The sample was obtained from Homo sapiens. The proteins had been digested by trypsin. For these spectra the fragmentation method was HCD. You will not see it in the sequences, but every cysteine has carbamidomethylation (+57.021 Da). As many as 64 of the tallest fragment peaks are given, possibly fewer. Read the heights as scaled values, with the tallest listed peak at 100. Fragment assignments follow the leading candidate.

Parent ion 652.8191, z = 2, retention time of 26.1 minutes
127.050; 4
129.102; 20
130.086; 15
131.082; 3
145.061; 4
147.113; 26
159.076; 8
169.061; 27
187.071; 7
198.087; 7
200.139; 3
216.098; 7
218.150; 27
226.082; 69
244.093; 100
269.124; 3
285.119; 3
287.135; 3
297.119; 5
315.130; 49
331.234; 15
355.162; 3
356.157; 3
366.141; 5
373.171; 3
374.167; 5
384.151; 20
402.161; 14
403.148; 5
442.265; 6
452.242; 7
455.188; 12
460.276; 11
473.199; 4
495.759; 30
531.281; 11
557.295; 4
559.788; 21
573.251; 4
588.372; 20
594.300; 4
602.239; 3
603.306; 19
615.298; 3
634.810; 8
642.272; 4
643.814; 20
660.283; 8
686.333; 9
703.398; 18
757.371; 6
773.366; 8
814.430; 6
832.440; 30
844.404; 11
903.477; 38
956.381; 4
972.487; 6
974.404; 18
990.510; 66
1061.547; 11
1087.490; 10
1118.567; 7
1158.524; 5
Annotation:
y1 147.113
y2 218.150
y3 331.234
y4 460.276
y5 588.372
y6 703.398
y7 832.440
y8 903.477
y8 2+ 452.242
y9 990.510
y9 2+ 495.759
y10 1061.547
y10 2+ 531.281
y11 1118.567
y11 2+ 559.788
y12 2+ 603.306
b2 187.071
b3 244.093
b4 315.130
b5 402.161
b6 473.199
b7 602.239
b10 974.404
b11 1087.490
b12 1158.524
y1-H2O 129.102
y1-NH3 130.086
y2-H2O 200.139
y4-H2O 442.265
y7-H2O 814.430
y12-H2O 2+ 594.300
b2-H2O 169.061
b3-H2O 226.082
b4-H2O 297.119
b5-H2O 384.151
b6-H2O 455.188
a2 159.076
a3 216.098
a4 287.135
a5 374.167
precursor-H2O 2+ 643.814
internal SG-H2O 127.050
internal SG 145.061
internal EDK-H2O 355.162
internal EDK 373.171
internal SAED 403.148
Match: (+42.01)-GSGASAEDKELAK
ID confidence: 99%
Competing matches: nothing close
Chemical formula: C53H89N15O23
Error: -1.5 ppm
Explained intensity: 89%
Cleavages seen: 12 of 12
Order not fixed by the main ion series: none